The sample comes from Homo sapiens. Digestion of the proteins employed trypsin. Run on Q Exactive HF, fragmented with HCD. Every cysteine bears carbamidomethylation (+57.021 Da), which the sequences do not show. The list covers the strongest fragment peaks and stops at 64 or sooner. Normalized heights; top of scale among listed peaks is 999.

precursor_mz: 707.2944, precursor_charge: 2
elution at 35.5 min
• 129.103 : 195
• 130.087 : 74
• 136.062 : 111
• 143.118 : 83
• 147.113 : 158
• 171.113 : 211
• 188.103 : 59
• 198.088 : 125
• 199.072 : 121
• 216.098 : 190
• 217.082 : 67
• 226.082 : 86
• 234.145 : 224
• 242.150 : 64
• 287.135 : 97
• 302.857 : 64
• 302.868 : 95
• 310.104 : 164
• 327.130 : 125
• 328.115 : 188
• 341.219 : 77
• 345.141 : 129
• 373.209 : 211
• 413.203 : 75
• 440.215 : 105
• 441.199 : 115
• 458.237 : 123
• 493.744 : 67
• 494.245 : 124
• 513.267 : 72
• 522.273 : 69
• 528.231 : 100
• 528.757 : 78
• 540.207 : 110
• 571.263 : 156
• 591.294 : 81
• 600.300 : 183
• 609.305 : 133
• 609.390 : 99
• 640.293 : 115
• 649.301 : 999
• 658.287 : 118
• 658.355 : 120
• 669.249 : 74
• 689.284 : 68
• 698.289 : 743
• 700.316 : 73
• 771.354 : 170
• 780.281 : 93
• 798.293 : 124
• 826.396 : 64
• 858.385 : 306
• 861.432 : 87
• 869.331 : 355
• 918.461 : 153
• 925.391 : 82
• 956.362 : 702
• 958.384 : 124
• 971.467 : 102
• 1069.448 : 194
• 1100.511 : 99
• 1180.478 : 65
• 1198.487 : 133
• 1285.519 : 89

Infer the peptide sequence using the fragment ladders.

The precursor has m/z 707.2944 and charge 2+, which gives a neutral mass of 1412.574 Da.

The y series goes from the C-terminus, and its starting value is water plus a proton (19.018):
y1 147.113: +128.095 = K
y3 373.209: +226.096 = a gap that fits E + P (order open)
y4 540.207: +166.998 = S(+79.97)
y5 669.249: +129.042 = E
y6 798.293: +129.044 = E
y7 869.331: +71.038 = A
y8 956.362: +87.031 = S
y9 1069.448: +113.086 = L/I
y10 1198.487: +129.039 = E
y11 1285.519: +87.032 = S
Subtract the last y ion from the whole peptide (MH+): 128.06 = Q

b series, N-terminal end first, starting from the mass of a proton (1.007):
b2 216.098: +215.091 = a gap that fits N + T, or Q + S (order open)
b3 345.141: +129.043 = E

What the steps support is QSELSAEES(ph)[226.096]K; they leave the rest open. Any L could be I.

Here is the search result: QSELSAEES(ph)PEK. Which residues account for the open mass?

- PE: calculated 226.095, observed 226.096
Its calculated mass is 1412.571 Da, and the precursor gives 1412.574.

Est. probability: 99%
Peak labels:
129.10 y_1-H2O
130.09 y_1-NH3
147.11 y_1
188.10 a_2
198.09 b_2-H2O
199.07 b_2-NH3
216.10 b_2
217.08 SE internal
327.13 b_3-H2O
328.12 b_3-NH3
345.14 b_3
373.21 y_3
440.22 b_4-H2O
441.20 b_4-NH3
528.23 b_5-NH3
540.21 y_4
669.25 y_5
698.29 precursor-H2O 2+
700.32 y_6-H3PO4
771.35 y_7-H3PO4
780.28 y_6-H2O
798.29 y_6
858.39 y_8-H3PO4
869.33 y_7
956.36 y_8
971.47 y_9-H3PO4
1069.45 y_9
1100.51 y_10-H3PO4
1180.48 y_10-H2O
1198.49 y_10
1285.52 y_11